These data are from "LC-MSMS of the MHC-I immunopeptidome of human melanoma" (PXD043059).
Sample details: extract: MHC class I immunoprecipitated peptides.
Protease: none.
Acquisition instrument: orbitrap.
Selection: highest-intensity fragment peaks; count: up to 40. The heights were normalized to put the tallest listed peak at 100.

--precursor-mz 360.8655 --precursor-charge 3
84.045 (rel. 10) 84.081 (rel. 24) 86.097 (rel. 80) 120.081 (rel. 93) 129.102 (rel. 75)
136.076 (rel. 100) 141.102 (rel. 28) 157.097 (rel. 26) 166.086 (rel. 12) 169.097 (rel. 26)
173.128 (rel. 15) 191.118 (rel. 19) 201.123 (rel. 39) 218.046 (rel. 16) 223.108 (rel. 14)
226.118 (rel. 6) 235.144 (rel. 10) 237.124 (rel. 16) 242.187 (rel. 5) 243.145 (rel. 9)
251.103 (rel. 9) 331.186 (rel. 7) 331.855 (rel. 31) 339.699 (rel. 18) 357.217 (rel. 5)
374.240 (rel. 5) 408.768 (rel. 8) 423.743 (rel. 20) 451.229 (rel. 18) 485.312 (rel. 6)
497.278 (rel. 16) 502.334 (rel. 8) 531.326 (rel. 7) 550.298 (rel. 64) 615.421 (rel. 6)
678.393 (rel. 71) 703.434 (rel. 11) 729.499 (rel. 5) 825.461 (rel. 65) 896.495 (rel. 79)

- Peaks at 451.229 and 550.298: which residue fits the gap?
  Subtraction gives 99.069, which matches the residue mass of valine (V) (99.068).

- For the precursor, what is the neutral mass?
  1079.575 Da. Working: subtract the proton mass 1.00728 from the m/z, then multiply by 3.

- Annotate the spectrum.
  166.086: y1 +F; 451.229: y3 +RE; 226.118: y3++; 550.298: y4 +V; 678.393: y5 +K; 339.699: y5++; 825.461: y6 +F; 896.495: y7 +A; 497.278: y8++ +P; 331.855: y8+++; 331.186: y5-NH3++; 157.097: a2; 141.102: internal-PA-CO; 169.097: internal-PA; 84.045: imm(E-H2O); 84.081: imm(K-NH3); 120.081: imm(F)

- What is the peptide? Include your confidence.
  SPAFKVREF
Match confidence: 99%